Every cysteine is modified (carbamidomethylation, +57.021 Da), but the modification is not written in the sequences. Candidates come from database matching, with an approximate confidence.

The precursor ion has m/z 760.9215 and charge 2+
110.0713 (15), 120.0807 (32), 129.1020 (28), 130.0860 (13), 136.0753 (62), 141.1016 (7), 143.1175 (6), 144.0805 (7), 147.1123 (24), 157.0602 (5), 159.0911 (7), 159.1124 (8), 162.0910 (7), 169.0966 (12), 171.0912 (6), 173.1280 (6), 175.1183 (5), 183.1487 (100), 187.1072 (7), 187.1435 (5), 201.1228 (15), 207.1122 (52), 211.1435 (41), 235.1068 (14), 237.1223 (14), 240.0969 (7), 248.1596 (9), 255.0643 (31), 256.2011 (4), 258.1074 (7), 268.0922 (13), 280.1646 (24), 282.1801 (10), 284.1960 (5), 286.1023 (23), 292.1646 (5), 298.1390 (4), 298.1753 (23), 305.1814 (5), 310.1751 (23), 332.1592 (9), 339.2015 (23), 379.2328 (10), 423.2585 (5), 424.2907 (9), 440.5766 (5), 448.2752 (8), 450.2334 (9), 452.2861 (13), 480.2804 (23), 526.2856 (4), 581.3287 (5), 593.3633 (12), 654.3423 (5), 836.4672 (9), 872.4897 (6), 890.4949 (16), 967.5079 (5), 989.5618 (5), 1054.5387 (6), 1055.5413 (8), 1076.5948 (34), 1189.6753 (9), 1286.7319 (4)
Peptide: SFPLSVEPALGIYK (99%)
Precursor error: -0.1 ppm; Intensity explained: 52%; Neutral mass: 1519.828 Da; Cleavage: one end was not made by the enzyme; Order not shown by the fragments: S1-F2, E7-A9
Peak labels:
147.1123  y1
310.1751  y2
423.2585  y3
480.2804  y4
593.3633  y5
890.4949  y8
989.5618  y9
1076.5948  y10
1189.6753  y11
1286.7319  y12
235.1068  b2
332.1592  b3
129.1020  y1-H2O
130.0860  y1-NH3
292.1646  y2-H2O
872.4897  y8-H2O
207.1122  a2
280.1646  int(PLS-H2O)
282.1801  int(PAL)
284.1960  int(LGI)
298.1390  int(EPA)
298.1753  int(PLS)
339.2015  int(PALG)
452.2861  int(PALGI)
526.2856  int(PLSVE)
120.0807  imm. F
136.0753  imm. Y

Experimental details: Sample: Rattus norvegicus. Recorded for this sample: method: nanoLC-MS/MS, data-dependent acquisition, label-free. The protease used was trypsin.